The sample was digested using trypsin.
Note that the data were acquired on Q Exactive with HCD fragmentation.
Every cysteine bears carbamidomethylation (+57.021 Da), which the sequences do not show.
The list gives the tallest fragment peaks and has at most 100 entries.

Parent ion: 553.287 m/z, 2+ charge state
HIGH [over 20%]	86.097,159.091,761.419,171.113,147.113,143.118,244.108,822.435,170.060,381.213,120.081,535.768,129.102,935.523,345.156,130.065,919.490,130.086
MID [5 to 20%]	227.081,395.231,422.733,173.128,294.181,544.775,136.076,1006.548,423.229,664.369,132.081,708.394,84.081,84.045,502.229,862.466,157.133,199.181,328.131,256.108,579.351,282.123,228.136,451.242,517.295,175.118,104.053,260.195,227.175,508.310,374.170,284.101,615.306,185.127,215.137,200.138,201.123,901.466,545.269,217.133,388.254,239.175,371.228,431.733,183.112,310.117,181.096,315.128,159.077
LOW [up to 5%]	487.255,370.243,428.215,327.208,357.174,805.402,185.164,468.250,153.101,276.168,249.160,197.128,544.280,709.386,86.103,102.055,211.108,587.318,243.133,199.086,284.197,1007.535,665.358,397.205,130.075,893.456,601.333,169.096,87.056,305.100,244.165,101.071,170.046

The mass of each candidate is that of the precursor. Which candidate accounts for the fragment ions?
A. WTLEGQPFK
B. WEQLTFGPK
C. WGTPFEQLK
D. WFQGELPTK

C
Matched b and y fragment ions: 3 for A, 4 for B, 12 for C and 2 for D.

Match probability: 99%
Interpreted peaks:
immonium L/I	86.097
immonium W	159.091
y6+	761.419
y1+	147.113
b2+	244.108
y6++	381.213
immonium F	120.081
y1-H2O+	129.102
b3+	345.156
y8+	919.490
y1-NH3+	130.086
y7-H2O++	422.733
prec-NH3++	544.775
y7-NH3++	423.229
y5+	664.369
immonium K-NH3	84.081
immonium E-H2O	84.045
int(PFEQ)	502.229
y7+	862.466
y8-H2O++	451.242
y4+	517.295
y2+	260.195
int(PFE)	374.170
y8-H2O+	901.466
y3+	388.254
y3-NH3+	371.228
y7++	431.733
int(GT)	159.077
y3-H2O+	370.243
prec-H2O++	544.280
immonium E	102.055
immonium Q	101.071
Likely interfering peptide: VALNEALTFK/2 at m/z 553.32, with b2+ 171.113, b3+ 284.197, y2+ 294.181, y3+ 395.231, y4+ 508.310, y5+ 579.351, y6+ 708.394, y7+ 822.435, y8+ 935.523